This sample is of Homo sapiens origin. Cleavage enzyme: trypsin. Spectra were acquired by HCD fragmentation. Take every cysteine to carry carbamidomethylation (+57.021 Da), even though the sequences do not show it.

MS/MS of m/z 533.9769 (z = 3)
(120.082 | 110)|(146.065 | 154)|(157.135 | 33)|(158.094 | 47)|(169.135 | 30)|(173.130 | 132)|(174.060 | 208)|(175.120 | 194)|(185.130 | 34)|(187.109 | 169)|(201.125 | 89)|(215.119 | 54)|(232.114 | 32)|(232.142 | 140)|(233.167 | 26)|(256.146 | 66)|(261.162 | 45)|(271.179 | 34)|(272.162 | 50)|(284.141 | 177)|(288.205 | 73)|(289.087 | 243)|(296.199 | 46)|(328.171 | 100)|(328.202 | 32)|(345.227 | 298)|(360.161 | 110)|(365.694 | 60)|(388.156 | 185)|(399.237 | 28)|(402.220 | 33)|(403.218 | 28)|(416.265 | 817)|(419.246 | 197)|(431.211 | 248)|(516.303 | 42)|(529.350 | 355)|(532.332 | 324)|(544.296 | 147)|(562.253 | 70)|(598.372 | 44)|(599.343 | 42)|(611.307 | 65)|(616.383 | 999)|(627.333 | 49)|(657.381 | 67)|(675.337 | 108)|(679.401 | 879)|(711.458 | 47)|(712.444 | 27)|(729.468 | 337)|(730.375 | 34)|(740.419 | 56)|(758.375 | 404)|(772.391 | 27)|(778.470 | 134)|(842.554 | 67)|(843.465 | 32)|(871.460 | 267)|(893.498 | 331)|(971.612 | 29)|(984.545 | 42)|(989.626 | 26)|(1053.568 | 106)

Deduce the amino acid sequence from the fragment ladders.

The precursor's neutral mass is 1598.909 Da, given m/z 533.9769 and charge 3+.

With water plus a proton (19.018) as the starting point, the y ladder from the C-terminus reads:
y1 175.120: +156.102 = R
y2 232.142: +57.022 = G
y3 345.227: +113.085 = L/I
y4 416.265: +71.038 = A
y5 529.350: +113.085 = L/I
y6 616.383: +87.033 = S
y7 729.468: +113.085 = L/I
y8 842.554: +113.086 = L/I
y9 989.626: +147.072 = F
Last y ion to MH+: 610.29 = a gap, left open

The b series goes from the N-terminus, and its starting value is a proton (1.007):
b 328.171: +327.164 = a gap, left open
b 611.307: +283.136 = a gap that fits P + W (order open)
b 758.375: +147.068 = F
b 871.460: +113.085 = L/I
b 984.545: +113.085 = L/I

Result: [327.164][283.136]FLLSLALGR, incomplete where a mass is shown. Any L could be I.

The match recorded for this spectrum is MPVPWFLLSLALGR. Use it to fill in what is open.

MPV weighs 327.162, for the gap of 327.164.
PW weighs 283.132, for the gap of 283.136.
Whole peptide: calculated 1598.901 Da, measured 1598.909.

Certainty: 99%
Matched peaks: {"120.082": "imm F", "157.135": "int. LA-CO", "158.094": "y1-NH3+", "173.130": "int. LS-CO", "175.120": "y1+", "185.130": "int. LA", "201.125": "int. LS", "215.119": "y2-NH3+", "232.142": "y2+", "233.167": "int. FL-CO", "256.146": "int. PW-CO", "261.162": "int. FL", "272.162": "int. SLA", "284.141": "int. PW", "328.171": "b3+", "328.202": "y3-NH3+", "345.227": "y3+", "399.237": "y4-NH3+", "416.265": "y4+", "431.211": "int. PWF", "529.350": "y5+", "544.296": "int. PWFL", "598.372": "y6-H2O+", "611.307": "b5+", "616.383": "y6+", "627.333": "int. PVPWF", "657.381": "int. PWFLL", "711.458": "y7-H2O+", "712.444": "y7-NH3+", "729.468": "y7+", "740.419": "int. PVPWFL", "758.375": "b6+", "842.554": "y8+", "843.465": "a7+", "871.460": "b7+", "971.612": "y9-H2O+", "984.545": "b8+", "989.626": "y9+", "1053.568": "b9-H2O+"}